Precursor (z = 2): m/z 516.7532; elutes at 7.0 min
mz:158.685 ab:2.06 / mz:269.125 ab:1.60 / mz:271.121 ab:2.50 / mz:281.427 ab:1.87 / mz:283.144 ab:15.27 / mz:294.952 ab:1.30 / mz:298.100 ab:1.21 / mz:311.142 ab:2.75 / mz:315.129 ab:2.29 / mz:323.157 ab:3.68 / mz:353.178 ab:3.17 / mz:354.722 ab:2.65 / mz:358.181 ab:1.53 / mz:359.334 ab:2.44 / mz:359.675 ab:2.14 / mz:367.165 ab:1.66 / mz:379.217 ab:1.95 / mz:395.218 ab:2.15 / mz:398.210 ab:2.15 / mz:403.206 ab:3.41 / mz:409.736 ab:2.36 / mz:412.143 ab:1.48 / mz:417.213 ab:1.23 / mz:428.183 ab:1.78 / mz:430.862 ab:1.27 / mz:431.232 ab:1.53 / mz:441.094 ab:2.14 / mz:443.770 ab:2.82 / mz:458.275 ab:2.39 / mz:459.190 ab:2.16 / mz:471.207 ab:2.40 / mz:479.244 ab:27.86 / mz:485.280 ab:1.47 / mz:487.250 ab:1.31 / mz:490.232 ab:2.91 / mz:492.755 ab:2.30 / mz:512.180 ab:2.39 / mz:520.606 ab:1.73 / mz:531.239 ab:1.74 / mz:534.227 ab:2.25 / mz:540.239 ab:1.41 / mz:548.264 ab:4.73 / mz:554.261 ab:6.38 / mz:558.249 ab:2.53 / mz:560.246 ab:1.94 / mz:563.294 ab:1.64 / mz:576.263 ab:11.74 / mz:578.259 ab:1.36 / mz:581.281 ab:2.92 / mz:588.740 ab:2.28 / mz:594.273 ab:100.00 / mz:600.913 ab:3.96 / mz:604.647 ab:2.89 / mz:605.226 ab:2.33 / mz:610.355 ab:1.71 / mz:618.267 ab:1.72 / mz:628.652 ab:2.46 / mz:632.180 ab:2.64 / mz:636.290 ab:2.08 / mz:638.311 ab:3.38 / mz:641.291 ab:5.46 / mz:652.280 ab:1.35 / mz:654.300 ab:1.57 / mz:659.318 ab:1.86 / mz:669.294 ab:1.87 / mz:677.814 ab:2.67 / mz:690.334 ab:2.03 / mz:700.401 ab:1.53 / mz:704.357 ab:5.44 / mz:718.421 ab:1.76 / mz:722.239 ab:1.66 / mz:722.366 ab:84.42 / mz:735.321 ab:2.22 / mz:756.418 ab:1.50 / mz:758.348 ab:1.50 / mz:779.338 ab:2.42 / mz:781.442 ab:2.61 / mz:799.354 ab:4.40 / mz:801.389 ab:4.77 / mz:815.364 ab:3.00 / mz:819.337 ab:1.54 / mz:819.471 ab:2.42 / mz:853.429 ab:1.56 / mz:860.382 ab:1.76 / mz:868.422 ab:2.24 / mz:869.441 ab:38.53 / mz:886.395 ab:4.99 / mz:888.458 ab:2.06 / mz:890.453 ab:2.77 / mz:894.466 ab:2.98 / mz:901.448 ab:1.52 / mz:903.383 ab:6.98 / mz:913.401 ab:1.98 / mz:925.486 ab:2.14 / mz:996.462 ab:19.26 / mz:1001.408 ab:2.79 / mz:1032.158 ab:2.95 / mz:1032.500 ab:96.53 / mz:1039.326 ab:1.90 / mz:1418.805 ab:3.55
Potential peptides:
- YFKN[+0.9840]SSSAK | secure, 99%
Theoretical neutral mass: 1031.4924 Da
Precursor mass error: -0.5 ppm
From protein: Versican core protein (VCAN, P13611)
Position in protein: 3366-3374
Species: Homo sapiens
Peak annotations:
- 594.273: y6
- 1032.500: prec
- 722.366: y7
- 869.441: y8
- 479.244: y5
- 283.144: a2
- 576.263: y6-H2O
- 554.261: b4
- 641.291: b5
- 704.357: y7-H2O
- 886.395: b8
- 353.178: y7-NH3 2+
- 815.364: b7
- 311.142: b2
- 269.125: b4-NH3 2+

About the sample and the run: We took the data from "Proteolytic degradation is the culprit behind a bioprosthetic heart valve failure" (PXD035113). This one is from Homo sapiens. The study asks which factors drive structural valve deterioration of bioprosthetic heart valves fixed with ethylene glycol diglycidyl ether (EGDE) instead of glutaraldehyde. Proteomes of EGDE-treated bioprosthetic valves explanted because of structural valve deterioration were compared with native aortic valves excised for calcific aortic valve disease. For digestion, trypsin was used. Measurements were performed with maXis as the instrument.